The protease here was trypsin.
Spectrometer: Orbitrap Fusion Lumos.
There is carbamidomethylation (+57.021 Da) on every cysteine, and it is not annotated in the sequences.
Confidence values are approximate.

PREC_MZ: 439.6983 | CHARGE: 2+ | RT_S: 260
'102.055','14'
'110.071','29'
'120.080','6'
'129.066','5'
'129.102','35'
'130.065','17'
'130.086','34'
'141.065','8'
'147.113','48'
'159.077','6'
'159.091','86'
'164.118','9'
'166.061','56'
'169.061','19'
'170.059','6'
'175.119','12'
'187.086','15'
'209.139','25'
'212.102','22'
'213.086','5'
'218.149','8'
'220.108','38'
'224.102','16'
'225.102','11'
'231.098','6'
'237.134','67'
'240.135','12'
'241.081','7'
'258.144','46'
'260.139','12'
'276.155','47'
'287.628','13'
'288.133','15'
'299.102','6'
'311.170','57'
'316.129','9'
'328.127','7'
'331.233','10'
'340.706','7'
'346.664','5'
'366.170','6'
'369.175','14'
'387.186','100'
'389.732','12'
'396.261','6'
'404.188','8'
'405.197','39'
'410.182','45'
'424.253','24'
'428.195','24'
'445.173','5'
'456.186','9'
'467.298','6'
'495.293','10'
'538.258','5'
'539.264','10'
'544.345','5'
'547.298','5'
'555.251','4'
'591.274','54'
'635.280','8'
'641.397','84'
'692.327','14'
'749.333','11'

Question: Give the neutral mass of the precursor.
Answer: The m/z less the proton mass (1.00728), all multiplied by 2, is 877.382 Da.

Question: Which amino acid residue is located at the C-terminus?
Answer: Residue: lysine (K).

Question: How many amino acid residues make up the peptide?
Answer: It contains 7 residues.

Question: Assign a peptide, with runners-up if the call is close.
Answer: EGTWEEK (confidence 99%)

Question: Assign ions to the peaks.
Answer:
- y(1), 147.113
- y(2), 276.155
- y(3), 405.197
- y(4), 591.274
- y(5), 692.327
- y(5) 2+, 346.664
- y(1)-H2O, 129.102
- y(1)-NH3, 130.086
- y(2)-H2O, 258.144
- y(3)-H2O, 387.186
- y(4)-NH3 2+, 287.628
- y(6)-H2O 2+, 366.170
- b(2)-H2O, 169.061
- b(4)-H2O, 456.186
- a(1), 102.055
- a(2), 159.077
- internal TW-CO, 260.139
- internal TW, 288.133
- internal WE, 316.129
- internal WEE, 445.173
- Imm-W, 159.091

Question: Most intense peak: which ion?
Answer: What appears at m/z 387.186 is y(3)-H2O, namely the last 3 residues (EEK), charge 1+ after loss of water.

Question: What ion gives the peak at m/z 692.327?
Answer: m/z 692.327: y(5), the last 5 residues (TWEEK), charge 1+.